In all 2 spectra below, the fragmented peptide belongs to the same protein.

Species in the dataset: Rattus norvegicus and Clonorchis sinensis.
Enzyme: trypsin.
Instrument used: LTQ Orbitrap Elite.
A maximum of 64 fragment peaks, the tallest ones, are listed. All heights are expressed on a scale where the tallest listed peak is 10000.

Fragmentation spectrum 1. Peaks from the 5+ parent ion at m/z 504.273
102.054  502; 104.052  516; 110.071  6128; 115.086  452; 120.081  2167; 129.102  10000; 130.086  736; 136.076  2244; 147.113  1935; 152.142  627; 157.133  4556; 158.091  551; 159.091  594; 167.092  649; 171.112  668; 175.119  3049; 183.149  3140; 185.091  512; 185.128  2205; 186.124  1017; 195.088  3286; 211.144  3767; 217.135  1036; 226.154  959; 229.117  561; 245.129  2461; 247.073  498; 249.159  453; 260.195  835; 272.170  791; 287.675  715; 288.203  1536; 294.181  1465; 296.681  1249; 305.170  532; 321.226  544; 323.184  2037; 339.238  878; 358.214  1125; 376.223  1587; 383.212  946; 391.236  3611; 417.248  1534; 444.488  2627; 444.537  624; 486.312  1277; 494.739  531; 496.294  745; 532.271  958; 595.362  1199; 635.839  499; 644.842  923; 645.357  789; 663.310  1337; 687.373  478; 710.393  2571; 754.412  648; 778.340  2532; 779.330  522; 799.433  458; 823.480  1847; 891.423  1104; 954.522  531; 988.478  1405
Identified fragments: 102.054 -> E immonium, 104.052 -> M immonium, 110.071 -> H immonium, 158.091 -> y1-NH3, 167.092 -> a2, 175.119 -> y1, 195.088 -> b2, 245.129 -> b5-H2O^2, 288.203 -> y2, 305.170 -> b3-H2O, 323.184 -> b3, 339.238 -> internal-LKP, 417.248 -> y3, 494.739 -> y8^2, 532.271 -> y4, 635.839 -> b13-H2O^2, 644.842 -> b13^2, 663.310 -> y5, 778.340 -> y6, 891.423 -> y7, 988.478 -> y8
Possible peptides:
* HGKPSLAERPGASLKPLDMDELR: firm, 99%

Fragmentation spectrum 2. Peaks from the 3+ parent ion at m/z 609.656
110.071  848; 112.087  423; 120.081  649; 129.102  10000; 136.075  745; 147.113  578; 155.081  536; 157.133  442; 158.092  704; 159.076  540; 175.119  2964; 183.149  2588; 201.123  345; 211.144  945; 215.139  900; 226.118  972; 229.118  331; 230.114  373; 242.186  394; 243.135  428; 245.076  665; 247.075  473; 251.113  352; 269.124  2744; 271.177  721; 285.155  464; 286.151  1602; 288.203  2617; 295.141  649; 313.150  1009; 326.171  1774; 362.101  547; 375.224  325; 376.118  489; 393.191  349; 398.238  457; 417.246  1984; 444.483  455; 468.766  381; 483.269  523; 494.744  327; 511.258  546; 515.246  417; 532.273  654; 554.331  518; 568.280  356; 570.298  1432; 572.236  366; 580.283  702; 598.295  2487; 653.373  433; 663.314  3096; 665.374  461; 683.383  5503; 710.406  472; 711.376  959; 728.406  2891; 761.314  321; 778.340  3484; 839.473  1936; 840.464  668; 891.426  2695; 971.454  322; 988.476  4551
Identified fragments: 112.087 -> R-NH3 immonium, 155.081 -> internal-PG, 158.092 -> y1-NH3, 159.076 -> internal-AS, 175.119 -> y1, 183.149 -> internal-PL-CO, 201.123 -> internal-SL, 211.144 -> internal-PL, 215.139 -> internal-EL-CO, 226.118 -> internal-PGA, 229.118 -> internal-LD, 242.186 -> internal-LK, 243.135 -> internal-EL, 245.076 -> internal-DE, 247.075 -> internal-DM, 269.124 -> b2-NH3, 271.177 -> y2-NH3, 286.151 -> b2, 288.203 -> y2, 313.150 -> internal-PGAS, 326.171 -> internal-PLD, 362.101 -> internal-DMD, 376.118 -> internal-MDE, 417.246 -> y3, 468.766 -> b9^2, 483.269 -> a5, 494.744 -> y8^2, 511.258 -> b5, 515.246 -> y4-NH3, 532.273 -> y4, 554.331 -> internal-PGASLK, 570.298 -> a6, 572.236 -> internal-PLDMD, 580.283 -> b6-H2O, 598.295 -> b6, 663.314 -> y5, 683.383 -> a7, 711.376 -> b7, 761.314 -> y6-NH3, 778.340 -> y6, 839.473 -> b8, 891.426 -> y7, 971.454 -> y8-NH3, 988.476 -> y8
Possible peptides:
* ERPGASLKPLDMDELR: firm, 99%

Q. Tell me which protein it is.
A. Pyruvate carboxylase (CSKR_100146, A0A8T1LZE6, Clonorchis sinensis).

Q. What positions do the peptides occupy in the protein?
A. HGKPSLAERPGASLKPLDMDELR (976-998), ERPGASLKPLDMDELR (983-998).

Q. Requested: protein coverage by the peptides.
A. The sequence coverage is 23 of 1185 residues, equal to 2%.